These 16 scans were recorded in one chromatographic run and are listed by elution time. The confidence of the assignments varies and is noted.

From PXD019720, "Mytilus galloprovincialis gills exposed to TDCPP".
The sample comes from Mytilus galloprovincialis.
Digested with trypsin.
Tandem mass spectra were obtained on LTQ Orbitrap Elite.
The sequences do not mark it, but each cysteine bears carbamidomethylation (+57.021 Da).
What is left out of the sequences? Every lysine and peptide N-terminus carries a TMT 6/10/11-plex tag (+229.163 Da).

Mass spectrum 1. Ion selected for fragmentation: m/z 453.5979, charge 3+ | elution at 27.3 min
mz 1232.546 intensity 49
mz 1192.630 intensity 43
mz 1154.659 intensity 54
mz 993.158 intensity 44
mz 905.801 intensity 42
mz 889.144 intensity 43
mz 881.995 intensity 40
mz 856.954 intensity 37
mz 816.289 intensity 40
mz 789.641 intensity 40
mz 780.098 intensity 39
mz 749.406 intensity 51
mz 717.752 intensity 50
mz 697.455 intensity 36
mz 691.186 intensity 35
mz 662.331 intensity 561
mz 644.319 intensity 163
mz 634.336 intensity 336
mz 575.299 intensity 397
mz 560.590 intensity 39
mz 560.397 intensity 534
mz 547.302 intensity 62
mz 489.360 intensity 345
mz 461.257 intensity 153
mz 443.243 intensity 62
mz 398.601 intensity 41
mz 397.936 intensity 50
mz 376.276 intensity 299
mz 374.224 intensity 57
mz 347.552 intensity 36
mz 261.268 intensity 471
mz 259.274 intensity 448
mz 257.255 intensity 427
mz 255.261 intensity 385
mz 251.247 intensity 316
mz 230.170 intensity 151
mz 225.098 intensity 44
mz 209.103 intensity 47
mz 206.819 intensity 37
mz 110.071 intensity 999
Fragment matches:
y1 376.276
y2 489.360
y3 560.397
y4 697.455
b2 374.224
b3 461.257
b4 575.299
b5 662.331
b3-H2O 443.243
b5-H2O 644.319
a4 547.302
a5 634.336
int HA 209.103
int SH 225.098
H immonium 110.071
tag ion 230.170
Candidate sequences:
* GSSNSHAIK (near certain)

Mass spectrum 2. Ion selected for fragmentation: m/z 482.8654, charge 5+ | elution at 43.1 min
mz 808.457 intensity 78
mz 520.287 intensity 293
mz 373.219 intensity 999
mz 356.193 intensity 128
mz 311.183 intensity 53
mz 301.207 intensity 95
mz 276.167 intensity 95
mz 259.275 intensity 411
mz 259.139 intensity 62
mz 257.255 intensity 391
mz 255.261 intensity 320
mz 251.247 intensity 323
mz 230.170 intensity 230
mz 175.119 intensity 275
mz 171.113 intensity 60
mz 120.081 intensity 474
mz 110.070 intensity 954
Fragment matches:
y1 175.119
y2 276.167
y3 373.219
y4 520.287
b1 301.207
y2-NH3 259.139
y3-NH3 356.193
H immonium 110.070
F immonium 120.081
tag ion 230.170
Candidate sequences:
* APKEERPTQGSNHFPTR (very likely)

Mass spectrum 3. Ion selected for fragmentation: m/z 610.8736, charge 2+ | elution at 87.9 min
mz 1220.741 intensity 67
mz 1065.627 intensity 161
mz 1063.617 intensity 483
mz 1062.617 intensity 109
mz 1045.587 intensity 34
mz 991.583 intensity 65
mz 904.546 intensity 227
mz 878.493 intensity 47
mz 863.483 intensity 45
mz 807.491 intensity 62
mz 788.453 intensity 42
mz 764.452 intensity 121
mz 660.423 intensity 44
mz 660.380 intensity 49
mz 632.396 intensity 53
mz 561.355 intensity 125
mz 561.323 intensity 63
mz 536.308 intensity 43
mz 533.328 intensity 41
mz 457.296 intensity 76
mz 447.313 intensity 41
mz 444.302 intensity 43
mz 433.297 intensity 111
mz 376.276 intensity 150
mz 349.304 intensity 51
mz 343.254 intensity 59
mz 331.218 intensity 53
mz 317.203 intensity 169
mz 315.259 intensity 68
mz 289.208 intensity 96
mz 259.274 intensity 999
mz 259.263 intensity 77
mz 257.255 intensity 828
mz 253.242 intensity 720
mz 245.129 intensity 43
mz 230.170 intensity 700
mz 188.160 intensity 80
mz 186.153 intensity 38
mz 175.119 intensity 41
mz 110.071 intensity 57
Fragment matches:
y1 376.276
y2 433.297
y3 561.355
y4 660.423
y5 807.491
y6 904.546
b1 317.203
b3 561.323
b5 788.453
a1 289.208
a3 533.328
parent 1220.741
tag ion 230.170
Candidate sequences:
* SPFVQGK (near certain)

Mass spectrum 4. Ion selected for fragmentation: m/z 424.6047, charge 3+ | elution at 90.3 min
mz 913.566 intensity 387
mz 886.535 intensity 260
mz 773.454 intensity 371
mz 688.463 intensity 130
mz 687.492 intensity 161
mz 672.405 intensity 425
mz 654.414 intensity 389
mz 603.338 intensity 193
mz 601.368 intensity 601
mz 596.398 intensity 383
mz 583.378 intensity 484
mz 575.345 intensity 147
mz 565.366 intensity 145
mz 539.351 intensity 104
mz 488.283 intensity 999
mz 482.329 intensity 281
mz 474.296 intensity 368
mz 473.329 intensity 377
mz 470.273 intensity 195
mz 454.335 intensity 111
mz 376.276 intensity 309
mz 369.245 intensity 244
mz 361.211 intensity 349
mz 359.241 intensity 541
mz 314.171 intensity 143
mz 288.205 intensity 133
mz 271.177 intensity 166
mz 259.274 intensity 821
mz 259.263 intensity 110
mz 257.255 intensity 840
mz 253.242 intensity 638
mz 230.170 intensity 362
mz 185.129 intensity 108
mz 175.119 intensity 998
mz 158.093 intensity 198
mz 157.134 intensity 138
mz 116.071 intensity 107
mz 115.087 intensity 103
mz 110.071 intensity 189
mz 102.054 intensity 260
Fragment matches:
y1 175.119
y2 288.205
y3 359.241
y4 488.283
y5 601.368
y6 672.405
y7 773.454
y8 886.535
b6 913.566
y1-NH3 158.093
y2-NH3 271.177
y4-H2O 470.273
b2-NH3 482.329
b3-NH3 583.378
b4-NH3 654.414
int AL-CO 157.134
int AL 185.129
int ALE 314.171
E immonium 102.054
tag ion 230.170
Candidate sequences:
* RITALEALR (near certain)

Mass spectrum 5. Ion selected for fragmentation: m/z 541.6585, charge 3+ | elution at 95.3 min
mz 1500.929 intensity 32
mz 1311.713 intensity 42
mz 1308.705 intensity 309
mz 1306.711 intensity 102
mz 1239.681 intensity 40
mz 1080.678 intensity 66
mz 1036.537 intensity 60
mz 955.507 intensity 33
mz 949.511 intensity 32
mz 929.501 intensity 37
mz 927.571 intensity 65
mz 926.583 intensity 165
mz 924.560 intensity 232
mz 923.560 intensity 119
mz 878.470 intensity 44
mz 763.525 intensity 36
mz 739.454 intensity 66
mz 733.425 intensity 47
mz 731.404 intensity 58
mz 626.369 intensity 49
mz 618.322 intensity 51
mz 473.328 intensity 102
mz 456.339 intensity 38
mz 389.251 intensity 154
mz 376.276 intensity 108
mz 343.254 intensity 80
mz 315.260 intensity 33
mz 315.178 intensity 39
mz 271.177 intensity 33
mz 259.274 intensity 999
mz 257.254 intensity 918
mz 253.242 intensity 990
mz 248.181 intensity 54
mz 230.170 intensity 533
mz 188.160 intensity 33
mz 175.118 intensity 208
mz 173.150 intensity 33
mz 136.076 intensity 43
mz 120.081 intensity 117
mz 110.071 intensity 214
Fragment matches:
y1 175.118
y3 389.251
y5 618.322
y6 731.404
y7 878.470
y8 949.511
y9 1036.537
y2-NH3 271.177
F immonium 120.081
tag ion 230.170
Candidate sequences:
* KSAFINDTLR (very likely)

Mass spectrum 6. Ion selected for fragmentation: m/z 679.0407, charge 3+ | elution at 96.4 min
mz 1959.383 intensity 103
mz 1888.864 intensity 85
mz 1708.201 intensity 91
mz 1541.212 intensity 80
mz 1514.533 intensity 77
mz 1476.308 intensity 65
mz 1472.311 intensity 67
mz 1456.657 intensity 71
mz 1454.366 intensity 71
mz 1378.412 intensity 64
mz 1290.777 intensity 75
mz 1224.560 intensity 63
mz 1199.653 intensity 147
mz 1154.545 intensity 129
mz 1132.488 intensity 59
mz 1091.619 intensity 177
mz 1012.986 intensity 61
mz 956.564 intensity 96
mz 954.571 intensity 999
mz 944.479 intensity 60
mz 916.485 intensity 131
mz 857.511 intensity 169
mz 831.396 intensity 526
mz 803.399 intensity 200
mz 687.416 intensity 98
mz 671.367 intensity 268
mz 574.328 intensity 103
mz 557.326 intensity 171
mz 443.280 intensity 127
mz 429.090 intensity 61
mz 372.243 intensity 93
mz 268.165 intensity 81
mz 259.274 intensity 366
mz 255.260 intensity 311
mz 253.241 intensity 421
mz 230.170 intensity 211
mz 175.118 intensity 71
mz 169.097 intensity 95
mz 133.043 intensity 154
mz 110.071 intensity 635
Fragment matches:
y1 175.118
y6 574.328
y7 687.416
y9 857.511
y10 954.571
y11 1091.619
b2 372.243
b3 443.280
b4 557.326
b5 671.367
b6 831.396
b7 944.479
a6 803.399
a7 916.485
int PA 169.097
int PAV 268.165
H immonium 110.071
C(cam) immonium 133.043
tag ion 230.170
Candidate sequences:
* AAANNCIHPAVIAGIASR (near certain)

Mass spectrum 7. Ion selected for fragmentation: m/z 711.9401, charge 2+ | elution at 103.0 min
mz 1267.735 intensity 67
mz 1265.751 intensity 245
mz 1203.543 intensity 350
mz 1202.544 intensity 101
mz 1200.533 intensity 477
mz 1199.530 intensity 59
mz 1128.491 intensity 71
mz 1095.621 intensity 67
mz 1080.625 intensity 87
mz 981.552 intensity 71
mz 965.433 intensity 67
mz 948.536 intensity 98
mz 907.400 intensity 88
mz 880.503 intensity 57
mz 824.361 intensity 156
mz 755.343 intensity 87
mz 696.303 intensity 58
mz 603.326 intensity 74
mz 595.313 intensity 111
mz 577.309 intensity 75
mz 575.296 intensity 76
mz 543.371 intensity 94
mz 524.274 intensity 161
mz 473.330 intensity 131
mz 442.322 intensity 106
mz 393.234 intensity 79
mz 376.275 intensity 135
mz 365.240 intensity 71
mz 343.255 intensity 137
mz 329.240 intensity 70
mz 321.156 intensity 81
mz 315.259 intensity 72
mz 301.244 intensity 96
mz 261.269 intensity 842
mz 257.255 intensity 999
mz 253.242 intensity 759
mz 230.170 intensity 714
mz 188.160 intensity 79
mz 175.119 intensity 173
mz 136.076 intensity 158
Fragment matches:
y1 376.275
y5 880.503
y6 981.552
y7 1080.625
b1 343.255
b2 442.322
b3 543.371
b6 948.536
a1 315.259
Y immonium 136.076
tag ion 230.170
Candidate sequences:
* LVTYNQVK (very likely)

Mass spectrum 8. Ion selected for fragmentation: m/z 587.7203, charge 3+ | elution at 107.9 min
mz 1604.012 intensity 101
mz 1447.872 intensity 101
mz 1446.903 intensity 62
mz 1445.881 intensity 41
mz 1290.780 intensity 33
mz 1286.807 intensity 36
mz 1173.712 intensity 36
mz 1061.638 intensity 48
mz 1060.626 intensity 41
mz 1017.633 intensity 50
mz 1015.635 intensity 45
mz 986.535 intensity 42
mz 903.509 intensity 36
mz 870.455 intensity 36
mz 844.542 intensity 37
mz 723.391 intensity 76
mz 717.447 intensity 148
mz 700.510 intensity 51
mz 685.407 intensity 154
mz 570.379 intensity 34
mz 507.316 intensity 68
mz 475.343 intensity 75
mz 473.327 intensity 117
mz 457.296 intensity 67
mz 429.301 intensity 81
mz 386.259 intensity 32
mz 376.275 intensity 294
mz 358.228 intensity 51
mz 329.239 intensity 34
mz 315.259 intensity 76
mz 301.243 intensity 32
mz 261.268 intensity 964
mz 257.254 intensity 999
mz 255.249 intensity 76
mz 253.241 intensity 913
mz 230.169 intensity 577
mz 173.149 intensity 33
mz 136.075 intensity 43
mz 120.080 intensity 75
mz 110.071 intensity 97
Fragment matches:
y1 376.275
y2 475.343
y8 1061.638
b2 700.510
b7 1173.712
b8 1286.807
y5-NH3(2+) 386.259
a1 315.259
tag ion 230.169
Candidate sequences:
* LKGESSILVK (very likely)

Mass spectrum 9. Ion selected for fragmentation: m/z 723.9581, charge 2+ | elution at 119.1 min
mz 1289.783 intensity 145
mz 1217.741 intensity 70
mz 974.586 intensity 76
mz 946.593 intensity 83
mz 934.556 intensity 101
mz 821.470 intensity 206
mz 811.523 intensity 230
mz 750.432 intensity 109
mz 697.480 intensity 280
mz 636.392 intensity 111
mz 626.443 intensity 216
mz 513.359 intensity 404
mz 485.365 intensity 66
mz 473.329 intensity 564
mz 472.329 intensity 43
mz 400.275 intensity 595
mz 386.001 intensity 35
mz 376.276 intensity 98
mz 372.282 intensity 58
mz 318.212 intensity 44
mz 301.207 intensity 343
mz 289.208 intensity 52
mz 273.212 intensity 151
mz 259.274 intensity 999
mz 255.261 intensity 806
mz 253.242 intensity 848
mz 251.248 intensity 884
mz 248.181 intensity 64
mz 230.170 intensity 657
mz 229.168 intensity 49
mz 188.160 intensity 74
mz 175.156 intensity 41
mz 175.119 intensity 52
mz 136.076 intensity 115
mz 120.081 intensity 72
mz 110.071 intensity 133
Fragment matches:
y1 376.276
y2 473.329
y3 636.392
y4 750.432
y5 821.470
y6 934.556
b1 301.207
b2 400.275
b3 513.359
b4 626.443
b5 697.480
b6 811.523
b7 974.586
a1 273.212
a2 372.282
a3 485.365
a7 946.593
Y immonium 136.076
tag ion 230.170
Candidate sequences:
* AVIIANYPK (near certain)

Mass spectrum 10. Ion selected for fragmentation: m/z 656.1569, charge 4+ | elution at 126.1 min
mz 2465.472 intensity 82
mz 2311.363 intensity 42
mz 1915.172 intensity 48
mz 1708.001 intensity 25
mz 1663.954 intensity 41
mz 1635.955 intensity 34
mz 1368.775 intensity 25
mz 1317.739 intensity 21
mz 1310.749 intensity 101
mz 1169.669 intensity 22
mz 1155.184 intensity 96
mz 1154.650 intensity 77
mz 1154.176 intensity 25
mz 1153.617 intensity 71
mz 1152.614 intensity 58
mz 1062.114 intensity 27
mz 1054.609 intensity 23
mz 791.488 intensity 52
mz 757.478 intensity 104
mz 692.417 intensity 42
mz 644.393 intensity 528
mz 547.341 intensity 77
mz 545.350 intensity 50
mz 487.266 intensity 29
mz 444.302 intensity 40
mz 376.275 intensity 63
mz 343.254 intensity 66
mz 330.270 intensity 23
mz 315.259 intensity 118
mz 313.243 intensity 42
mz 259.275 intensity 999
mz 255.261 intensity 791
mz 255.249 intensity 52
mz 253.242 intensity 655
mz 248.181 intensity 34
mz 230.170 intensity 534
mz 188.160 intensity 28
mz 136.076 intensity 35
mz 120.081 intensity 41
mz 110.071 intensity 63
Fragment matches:
y1 376.275
y3 547.341
y4 644.393
y5 757.478
b1 343.254
b2 444.302
b3 545.350
b4 692.417
b5 791.488
a1 315.259
F immonium 120.081
tag ion 230.170
Candidate sequences:
* ITTFVKEETKLPGNK (near certain)

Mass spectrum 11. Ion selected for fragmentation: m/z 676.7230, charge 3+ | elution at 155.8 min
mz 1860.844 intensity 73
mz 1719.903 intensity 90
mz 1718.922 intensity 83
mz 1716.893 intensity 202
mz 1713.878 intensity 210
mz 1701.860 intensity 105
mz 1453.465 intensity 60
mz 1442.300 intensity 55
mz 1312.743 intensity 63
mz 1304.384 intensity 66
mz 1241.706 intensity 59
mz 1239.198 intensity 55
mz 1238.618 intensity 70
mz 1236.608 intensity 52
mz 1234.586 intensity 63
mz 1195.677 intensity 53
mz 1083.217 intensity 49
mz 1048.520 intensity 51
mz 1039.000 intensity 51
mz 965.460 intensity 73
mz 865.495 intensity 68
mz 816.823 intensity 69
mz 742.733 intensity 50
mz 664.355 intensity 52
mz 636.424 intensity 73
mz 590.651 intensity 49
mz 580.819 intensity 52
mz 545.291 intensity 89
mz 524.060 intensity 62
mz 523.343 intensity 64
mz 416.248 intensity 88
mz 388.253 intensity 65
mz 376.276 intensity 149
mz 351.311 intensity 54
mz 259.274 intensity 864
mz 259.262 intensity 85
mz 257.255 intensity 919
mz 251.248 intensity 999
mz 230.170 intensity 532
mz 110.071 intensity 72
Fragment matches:
y1 376.276
y2 523.343
y3 636.424
y5 865.495
b1 416.248
b2 545.291
a1 388.253
tag ion 230.170
Candidate sequences:
* WEFNKNDLFK (very likely)

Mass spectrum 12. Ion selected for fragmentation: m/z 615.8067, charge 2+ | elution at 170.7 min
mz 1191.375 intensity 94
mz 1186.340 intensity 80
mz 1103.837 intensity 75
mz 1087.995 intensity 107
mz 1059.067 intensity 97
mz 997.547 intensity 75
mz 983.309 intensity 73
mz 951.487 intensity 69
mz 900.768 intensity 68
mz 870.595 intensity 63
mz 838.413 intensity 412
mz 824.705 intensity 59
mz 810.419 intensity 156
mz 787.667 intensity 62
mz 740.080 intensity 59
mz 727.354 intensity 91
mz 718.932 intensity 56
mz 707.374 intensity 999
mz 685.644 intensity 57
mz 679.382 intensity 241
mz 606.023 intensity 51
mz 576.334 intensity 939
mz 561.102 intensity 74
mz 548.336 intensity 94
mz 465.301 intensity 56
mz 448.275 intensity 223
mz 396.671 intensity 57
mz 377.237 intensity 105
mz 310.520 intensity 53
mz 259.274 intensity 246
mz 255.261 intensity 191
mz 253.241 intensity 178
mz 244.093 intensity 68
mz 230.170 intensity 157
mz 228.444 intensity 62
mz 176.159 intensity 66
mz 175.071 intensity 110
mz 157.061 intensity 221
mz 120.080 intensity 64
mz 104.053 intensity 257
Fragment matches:
b1 377.237
b2 448.275
b3 576.334
b4 707.374
b5 838.413
b6 951.487
y2-H2O 175.071
a3 548.336
a4 679.382
a5 810.419
M immonium 104.053
F immonium 120.080
tag ion 230.170
Candidate sequences:
* FAQMMLSSS (near certain)

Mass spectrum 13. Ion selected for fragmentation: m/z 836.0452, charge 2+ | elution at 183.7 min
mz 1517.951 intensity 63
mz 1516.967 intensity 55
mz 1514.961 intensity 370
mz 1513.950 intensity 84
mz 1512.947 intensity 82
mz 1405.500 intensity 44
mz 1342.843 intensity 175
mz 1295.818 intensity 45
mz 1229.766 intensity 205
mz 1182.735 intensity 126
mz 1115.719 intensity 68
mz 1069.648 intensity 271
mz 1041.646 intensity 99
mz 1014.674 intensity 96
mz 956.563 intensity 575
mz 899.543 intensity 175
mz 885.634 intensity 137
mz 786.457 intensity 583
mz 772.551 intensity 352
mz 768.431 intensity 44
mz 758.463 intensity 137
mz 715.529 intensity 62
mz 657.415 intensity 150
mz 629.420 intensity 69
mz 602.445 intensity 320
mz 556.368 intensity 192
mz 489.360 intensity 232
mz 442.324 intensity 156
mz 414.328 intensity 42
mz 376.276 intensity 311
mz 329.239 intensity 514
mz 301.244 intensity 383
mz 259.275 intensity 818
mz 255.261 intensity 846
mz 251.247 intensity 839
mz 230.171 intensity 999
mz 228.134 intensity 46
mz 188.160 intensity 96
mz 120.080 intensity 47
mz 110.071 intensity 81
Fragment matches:
y1 376.276
y2 489.360
y3 602.445
y4 715.529
y5 772.551
y6 885.634
y7 1014.674
y8 1115.719
y9 1229.766
y10 1342.843
b1 329.239
b2 442.324
b3 556.368
b4 657.415
b5 786.457
b6 899.543
b7 956.563
b8 1069.648
b9 1182.735
b10 1295.818
a1 301.244
a2 414.328
a4 629.420
a5 758.463
a8 1041.646
int IN 228.134
tag ion 230.171
Candidate sequences:
* VINTEIGILLK (near certain)

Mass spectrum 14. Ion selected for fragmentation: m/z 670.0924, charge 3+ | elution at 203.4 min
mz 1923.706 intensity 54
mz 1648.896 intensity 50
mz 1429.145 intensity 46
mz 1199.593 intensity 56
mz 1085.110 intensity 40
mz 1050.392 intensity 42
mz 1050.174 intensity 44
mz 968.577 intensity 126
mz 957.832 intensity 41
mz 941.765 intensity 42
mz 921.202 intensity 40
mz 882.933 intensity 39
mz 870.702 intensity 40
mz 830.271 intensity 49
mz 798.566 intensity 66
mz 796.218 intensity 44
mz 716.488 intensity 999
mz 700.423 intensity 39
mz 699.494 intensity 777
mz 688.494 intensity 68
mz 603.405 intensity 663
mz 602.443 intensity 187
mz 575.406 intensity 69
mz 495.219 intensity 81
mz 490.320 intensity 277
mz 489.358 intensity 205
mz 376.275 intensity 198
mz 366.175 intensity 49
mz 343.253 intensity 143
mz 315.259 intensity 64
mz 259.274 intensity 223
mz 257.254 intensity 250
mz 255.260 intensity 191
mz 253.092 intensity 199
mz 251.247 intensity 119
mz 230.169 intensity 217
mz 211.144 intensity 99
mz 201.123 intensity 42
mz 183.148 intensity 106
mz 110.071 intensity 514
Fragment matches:
y1 376.275
y2 489.358
y3 602.443
y4 699.494
y5 798.566
b1 343.253
b2 490.320
b3 603.405
b4 716.488
b6 968.577
a1 315.259
a3 575.406
a4 688.494
int PL-CO 183.148
int PL 211.144
int HD 253.092
int IHD 366.175
int HDLE 495.219
H immonium 110.071
tag ion 230.169
Candidate sequences:
* IFLIHDLEVPLLK (near certain)

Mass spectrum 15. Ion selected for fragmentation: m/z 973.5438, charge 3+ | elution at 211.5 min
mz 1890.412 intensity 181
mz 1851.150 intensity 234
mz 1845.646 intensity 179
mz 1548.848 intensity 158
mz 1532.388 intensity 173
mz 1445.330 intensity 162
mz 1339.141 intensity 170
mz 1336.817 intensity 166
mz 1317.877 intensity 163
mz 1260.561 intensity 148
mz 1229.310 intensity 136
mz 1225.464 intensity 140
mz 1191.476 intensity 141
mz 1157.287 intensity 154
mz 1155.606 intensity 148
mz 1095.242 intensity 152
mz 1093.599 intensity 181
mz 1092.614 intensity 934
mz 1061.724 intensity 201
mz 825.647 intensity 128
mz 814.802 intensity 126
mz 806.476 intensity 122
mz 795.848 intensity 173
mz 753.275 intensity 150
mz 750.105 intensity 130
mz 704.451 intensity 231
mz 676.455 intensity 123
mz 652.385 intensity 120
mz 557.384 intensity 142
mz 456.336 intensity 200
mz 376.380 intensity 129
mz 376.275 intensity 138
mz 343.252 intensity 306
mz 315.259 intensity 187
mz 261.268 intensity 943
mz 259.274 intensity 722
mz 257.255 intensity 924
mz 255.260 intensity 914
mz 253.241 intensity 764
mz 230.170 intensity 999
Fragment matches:
y1 376.275
y3 652.385
y7 1092.614
b1 343.252
b2 456.336
b3 557.384
b4 704.451
a1 315.259
a4 676.455
tag ion 230.170
Candidate sequences:
* LLTFLGYDGEMKPETIFEK (very likely)

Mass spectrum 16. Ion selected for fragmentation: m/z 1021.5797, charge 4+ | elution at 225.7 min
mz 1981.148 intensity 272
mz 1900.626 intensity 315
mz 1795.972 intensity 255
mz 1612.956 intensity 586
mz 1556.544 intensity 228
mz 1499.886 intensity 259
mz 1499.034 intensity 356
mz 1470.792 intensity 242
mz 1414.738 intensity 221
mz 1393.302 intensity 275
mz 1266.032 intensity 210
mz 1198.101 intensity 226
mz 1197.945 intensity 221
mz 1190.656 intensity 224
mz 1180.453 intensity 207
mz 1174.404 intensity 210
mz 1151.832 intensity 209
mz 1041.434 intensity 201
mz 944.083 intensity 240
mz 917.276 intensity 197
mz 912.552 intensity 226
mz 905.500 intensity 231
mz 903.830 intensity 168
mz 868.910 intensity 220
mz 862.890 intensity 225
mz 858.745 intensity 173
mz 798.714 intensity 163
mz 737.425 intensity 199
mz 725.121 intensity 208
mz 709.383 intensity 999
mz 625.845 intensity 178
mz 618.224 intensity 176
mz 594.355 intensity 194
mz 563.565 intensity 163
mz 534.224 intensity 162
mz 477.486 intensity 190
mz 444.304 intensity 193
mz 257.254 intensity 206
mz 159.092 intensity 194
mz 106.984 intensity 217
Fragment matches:
y8 912.552
y11 1499.886
y12 1612.956
b3 594.355
b4 709.383
b6 905.500
b8 1190.656
W immonium 159.092
Candidate sequences:
* NLHDPVWVLQNNQAAVTVEILETKPLLESVVR (toss-up)